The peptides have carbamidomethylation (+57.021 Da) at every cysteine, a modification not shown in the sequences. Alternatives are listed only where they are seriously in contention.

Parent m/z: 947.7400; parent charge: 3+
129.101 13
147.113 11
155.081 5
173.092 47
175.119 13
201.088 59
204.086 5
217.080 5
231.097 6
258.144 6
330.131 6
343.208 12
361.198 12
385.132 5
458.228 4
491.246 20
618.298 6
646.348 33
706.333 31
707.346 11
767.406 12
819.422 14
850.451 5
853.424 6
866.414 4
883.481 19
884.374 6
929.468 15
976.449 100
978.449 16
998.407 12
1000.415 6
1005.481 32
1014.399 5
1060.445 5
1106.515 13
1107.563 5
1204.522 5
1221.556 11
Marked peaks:
y1 +K: 147.113
y4 +SQE: 491.246
y6 +SQ: 706.333
y7 +L: 819.422
y9 +GE: 1005.481
y10 +T: 1106.515
y11 +D: 1221.556
b2 +AE: 201.088
b3 +E: 330.131
y1-H2O: 129.101
y2-H2O: 258.144
y11-NH3: 1204.522
b10-H2O: 1014.399
a2: 173.092
internal ES: 217.080
internal ET: 231.097
internal ELSQ: 458.228
Rank 1: AEESGETEAQKEDSEDTGELSQSQEK - probable
Modified residues: none
Precursor mass error: +0.9 ppm
Matched intensity: 48%
Backbone bonds with an ion: 9 of 25
Organism: Rattus norvegicus
Measured neutral mass: 2840.198 Da

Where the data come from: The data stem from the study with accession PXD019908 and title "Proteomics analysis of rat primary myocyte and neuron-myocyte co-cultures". Species of origin: Rattus norvegicus. Recorded for this sample: material: neonatal cardiomyocyte and sympathetic neuron co-culture cells; treatment: co-culture with sympathetic stellate neurons. Digestion was done with trypsin. The data come from Q Exactive.